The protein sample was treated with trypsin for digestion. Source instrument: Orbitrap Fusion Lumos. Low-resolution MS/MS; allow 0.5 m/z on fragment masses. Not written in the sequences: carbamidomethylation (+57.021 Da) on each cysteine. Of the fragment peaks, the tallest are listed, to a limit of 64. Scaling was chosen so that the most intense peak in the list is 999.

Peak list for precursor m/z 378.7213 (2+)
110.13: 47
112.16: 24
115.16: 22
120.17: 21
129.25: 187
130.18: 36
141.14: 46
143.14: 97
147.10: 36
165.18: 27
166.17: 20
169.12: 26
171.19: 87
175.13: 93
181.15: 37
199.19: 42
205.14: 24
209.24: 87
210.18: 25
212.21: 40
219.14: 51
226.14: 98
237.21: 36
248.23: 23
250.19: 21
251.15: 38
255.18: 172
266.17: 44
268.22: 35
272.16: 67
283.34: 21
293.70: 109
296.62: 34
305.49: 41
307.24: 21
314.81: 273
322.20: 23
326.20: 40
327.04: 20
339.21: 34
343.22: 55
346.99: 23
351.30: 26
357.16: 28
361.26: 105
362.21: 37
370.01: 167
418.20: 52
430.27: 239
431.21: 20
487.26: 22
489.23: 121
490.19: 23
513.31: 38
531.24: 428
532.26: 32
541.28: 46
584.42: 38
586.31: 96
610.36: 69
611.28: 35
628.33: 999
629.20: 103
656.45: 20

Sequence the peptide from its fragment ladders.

Neutral precursor mass: 755.428 Da, from m/z 378.7213 at charge 2+.

y ladder, read from the C-terminal end, beginning with water plus a proton (19.018):
y1 175.13: +156.11 = R
y2 272.16: +97.03 = P
y3 343.22: +71.06 = A
y4 430.27: +87.05 = S
y5 531.24: +100.97 = T
y6 628.33: +97.09 = P
Remaining mass between the last y ion and MH+: 128.11 = K/Q

The matching peptide is KPTSAPR; 755.429 Da is its calculated mass. The steps do not tell K from Q, so the letters chosen there are not shown by the ladders.

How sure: very strong
Matched peaks: 628.33 y6; 531.24 y5; 314.81 y6²⁺; 430.27 y4; 255.18 y2-NH3; 370.01 parent-H2O²⁺; 629.20 y6 iso1; 226.14 b2; 175.13 y1; 209.24 b2-NH3; 610.36 y6-H2O; 272.16 y2; 343.22 y3; 326.20 y3-NH3; 513.31 y5-H2O; 532.26 y5 iso1; 431.21 y4 iso1